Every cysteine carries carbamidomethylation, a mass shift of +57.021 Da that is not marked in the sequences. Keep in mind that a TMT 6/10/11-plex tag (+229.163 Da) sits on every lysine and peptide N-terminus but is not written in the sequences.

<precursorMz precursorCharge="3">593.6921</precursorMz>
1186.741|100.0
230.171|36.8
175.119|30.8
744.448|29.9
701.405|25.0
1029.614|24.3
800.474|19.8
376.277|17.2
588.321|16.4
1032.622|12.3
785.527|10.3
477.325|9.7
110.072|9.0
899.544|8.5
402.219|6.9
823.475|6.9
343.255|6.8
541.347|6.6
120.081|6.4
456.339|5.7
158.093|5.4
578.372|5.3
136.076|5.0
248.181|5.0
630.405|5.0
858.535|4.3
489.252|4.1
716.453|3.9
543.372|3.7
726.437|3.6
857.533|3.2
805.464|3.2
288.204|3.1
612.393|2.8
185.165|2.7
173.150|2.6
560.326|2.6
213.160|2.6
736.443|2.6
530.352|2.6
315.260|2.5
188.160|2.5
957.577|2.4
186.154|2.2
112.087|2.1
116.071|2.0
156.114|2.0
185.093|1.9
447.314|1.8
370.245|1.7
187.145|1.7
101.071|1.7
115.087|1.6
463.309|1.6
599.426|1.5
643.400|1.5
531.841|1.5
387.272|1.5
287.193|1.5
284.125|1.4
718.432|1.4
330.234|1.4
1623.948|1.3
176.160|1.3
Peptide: IISSNIVSGTTTK (near certain, 99%)
Modified residues: only the fixed ones
Precursor error: -0.6 ppm
Share of listed intensity explained: 30%
Cleavages seen: 11 of 12
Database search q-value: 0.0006
Observed mass: 1778.054 Da
Residues whose order the peaks leave open: G9-T10
Peak assignments:
230.171 whole tag
315.260 a1
343.255 b1
376.277 y1
456.339 b2
477.325 y2
543.372 b3
578.372 y3
612.393 b4-H2O
630.405 b4
716.453 a5
718.432 y5-H2O
726.437 b5-H2O
736.443 y5
744.448 b5
805.464 y6-H2O
823.475 y6
857.533 b6

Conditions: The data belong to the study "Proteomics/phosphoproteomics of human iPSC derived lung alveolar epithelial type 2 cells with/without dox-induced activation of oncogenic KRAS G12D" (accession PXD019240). The sample comes from Homo sapiens. Sample conditions: strain: iPSC line with NKX2-1 GFP and SFTPC tdTomato reporters; material: iPSC-derived alveolar epithelial type 2 cells; genotype: doxycycline-inducible KRAS G12D in AAVS1; extract: whole proteome; tmt mix: doxycycline vs vehicle. Protein cleavage by trypsin. Data acquired on Q Exactive HF-X. Charge deconvolution was applied to those fragments whose charge was readable.